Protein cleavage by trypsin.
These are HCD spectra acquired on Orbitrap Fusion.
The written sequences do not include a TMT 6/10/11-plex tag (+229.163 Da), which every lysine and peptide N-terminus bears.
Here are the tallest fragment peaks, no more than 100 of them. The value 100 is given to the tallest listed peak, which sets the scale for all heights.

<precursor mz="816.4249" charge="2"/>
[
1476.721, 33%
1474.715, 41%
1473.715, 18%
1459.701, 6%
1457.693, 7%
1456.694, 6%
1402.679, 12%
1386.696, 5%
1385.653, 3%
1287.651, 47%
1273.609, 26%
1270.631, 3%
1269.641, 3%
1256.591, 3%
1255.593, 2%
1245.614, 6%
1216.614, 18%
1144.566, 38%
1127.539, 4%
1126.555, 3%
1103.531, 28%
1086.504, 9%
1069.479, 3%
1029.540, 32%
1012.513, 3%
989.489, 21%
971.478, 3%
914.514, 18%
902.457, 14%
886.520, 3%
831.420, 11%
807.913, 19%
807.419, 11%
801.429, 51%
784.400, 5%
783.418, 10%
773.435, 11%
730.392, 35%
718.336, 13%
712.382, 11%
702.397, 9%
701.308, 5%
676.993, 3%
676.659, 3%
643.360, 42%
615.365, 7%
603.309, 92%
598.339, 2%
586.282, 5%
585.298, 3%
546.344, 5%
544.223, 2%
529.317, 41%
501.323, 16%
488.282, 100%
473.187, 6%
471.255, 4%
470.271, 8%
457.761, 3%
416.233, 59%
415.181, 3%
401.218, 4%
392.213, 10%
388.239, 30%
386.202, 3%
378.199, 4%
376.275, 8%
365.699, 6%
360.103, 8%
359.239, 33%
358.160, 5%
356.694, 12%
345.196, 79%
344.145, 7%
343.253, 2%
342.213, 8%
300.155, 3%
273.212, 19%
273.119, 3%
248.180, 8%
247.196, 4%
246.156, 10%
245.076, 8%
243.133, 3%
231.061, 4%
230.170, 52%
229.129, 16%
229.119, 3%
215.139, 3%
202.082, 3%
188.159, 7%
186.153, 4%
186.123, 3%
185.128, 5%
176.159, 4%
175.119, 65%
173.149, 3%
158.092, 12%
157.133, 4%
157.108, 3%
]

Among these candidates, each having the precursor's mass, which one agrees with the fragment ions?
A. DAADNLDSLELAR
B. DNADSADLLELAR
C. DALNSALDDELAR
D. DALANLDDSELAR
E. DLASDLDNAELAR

The answer is DALNSALDDELAR, option C. b and y ions matched to peaks: 11 for A, 9 for B, 23 for C, 13 for D and 11 for E.

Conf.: very strong
Peak assignments: y4 at 488.28 | y5 at 603.31 | b1 at 345.20 | y1 at 175.12 | b2 at 416.23 | tag ion at 230.17 | b6 at 801.43 | y12 at 1287.65 | b4 at 643.36 | b3 at 529.32 | b9 at 1144.57 | b5 at 730.39 | y3 at 359.24 | b8 at 1029.54 | a2 at 388.24 | y10 at 1103.53 | b10 at 1273.61 | y9 at 989.49 | parent-NH3++ at 807.91 | b7 at 914.51 | y11 at 1216.61 | y2-NH3 at 229.13 | a3 at 501.32 | y8 at 902.46 | y6 at 718.34 | y1-NH3 at 158.09 | a6 at 773.44 | b5-H2O at 712.38 | parent-H2O++ at 807.42 | y7 at 831.42 | y2 at 246.16 | b6-H2O at 783.42 | a5 at 702.40 | y10-NH3 at 1086.50 | y3-NH3 at 342.21 | int DDE at 360.10 | int DE at 245.08 | y4-H2O at 470.27 | a4 at 615.37 | int LDD at 344.15 | int LDDE at 473.19 | a10 at 1245.61 | int DEL at 358.16 | y5-NH3 at 586.28 | int AL at 185.13 | b11 at 1386.70 | y6-NH3 at 701.31 | b6-NH3 at 784.40 | b9-NH3 at 1127.54 | int AL-CO at 157.13 | y4-NH3 at 471.26 | int DD at 231.06 | int NSA at 273.12 | y12-NH3 at 1270.63 | y9-H2O at 971.48 | b10-NH3 at 1256.59 | int LD at 229.12 | int EL at 243.13 | y12-H2O at 1269.64 | int ALNS at 386.20 | int NS at 202.08 | b8-NH3 at 1012.51 | int EL-CO at 215.14 | int ALDD at 415.18 | a7 at 886.52 | b9-H2O at 1126.56 | y1-H2O at 157.11 | int ALD at 300.16 | y5-H2O at 585.30 | b10-H2O at 1255.59